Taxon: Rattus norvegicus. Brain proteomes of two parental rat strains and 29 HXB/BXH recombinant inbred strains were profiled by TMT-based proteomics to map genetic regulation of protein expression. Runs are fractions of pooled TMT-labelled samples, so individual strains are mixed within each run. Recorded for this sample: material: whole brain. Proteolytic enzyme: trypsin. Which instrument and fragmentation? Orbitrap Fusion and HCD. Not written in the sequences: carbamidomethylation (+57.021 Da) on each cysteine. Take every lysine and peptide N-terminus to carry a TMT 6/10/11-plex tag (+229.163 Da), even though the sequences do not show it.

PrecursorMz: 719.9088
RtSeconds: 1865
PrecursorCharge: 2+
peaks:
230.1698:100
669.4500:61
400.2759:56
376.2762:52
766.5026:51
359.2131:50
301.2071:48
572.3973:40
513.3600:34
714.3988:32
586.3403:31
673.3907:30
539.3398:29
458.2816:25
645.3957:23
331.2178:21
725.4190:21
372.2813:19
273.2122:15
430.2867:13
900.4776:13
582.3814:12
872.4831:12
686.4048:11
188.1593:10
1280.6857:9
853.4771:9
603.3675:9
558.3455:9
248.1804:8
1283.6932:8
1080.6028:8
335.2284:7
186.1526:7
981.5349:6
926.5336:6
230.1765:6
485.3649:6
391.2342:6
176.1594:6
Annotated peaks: [(376.2762, "y_1+"), (539.3398, "y_2+"), (725.4190, "y_3+"), (853.4771, "y_4+"), (981.5349, "y_5+"), (1080.6028, "y_6+"), (359.2131, "b_1+"), (458.2816, "b_2+"), (586.3403, "b_3+"), (714.3988, "b_4+"), (900.4776, "b_5+"), (331.2178, "a_1+"), (430.2867, "a_2+"), (558.3455, "a_3+"), (686.4048, "a_4+"), (872.4831, "a_5+"), (230.1698, "tag ion")]
Possible identities:
1) EVQQWYK - high
Theoretical neutral mass: 1437.8022 Da | Mass error: +0.6 ppm | Protein's organism: Rattus norvegicus | Order not shown by the fragments: none
Probably co-isolated: AVLCPPPVK/2 at m/z 719.95, with b_2+ 400.2759, b_3+ 513.3600, y_3+ 572.3973, y_4+ 669.4500, b_4+ 673.3907, y_5+ 766.5026, y_6+ 926.5336